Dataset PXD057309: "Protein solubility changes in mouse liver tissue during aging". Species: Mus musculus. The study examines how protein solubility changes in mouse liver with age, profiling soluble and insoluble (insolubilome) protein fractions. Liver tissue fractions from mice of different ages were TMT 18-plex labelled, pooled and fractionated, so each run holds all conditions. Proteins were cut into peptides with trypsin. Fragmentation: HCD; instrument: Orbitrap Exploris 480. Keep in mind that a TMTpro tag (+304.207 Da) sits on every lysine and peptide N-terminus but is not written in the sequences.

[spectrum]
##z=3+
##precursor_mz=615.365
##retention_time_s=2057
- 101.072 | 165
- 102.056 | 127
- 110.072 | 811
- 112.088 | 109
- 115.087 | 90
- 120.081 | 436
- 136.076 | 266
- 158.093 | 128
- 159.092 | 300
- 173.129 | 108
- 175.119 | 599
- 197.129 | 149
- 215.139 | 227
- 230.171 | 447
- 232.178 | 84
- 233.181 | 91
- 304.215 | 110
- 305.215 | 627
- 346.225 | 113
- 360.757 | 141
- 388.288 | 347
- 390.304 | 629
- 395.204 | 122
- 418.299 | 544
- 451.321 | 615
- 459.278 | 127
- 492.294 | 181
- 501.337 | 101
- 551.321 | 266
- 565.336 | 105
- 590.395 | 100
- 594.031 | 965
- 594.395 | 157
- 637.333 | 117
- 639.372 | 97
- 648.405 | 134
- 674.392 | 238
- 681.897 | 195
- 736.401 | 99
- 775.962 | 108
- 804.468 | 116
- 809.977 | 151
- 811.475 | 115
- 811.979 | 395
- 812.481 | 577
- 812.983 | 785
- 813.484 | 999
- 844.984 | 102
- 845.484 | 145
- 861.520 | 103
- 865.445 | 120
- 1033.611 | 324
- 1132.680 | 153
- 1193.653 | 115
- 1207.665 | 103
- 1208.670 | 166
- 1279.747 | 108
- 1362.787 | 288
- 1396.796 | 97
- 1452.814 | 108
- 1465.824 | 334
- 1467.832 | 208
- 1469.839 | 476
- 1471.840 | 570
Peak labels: 594.03 is precursor-CH4SO^3, 390.30 is a1, 305.22 is cleaved tag, 451.32 is y1, 418.30 is b1, 120.08 is immonium F, 1033.61 is y7, 1362.79 is y10-CH4SO, 1132.68 is y8, 648.41 is b3-CH4SO, 811.48 is b4, 346.23 is y3-NH3^2, 304.22 is y2^2, 112.09 is immonium R-NH3, 1279.75 is y9, 565.34 is b2, 861.52 is b6-CH4SO, 501.34 is b2-CH4SO, 590.40 is y2-NH3
Proposed sequence: IM[Oxidation]FVGGPNTRK (confidence 0.99)
Mods: oxidation on M2
Matched intensity: 33%
Cleavages seen: 6 of 10
Protein: 3-hydroxyanthranilate 3,4-dioxygenase (Haao, Q78JT3)
Observed mass: 1843.073 Da
Order not shown by the fragments: G5-T9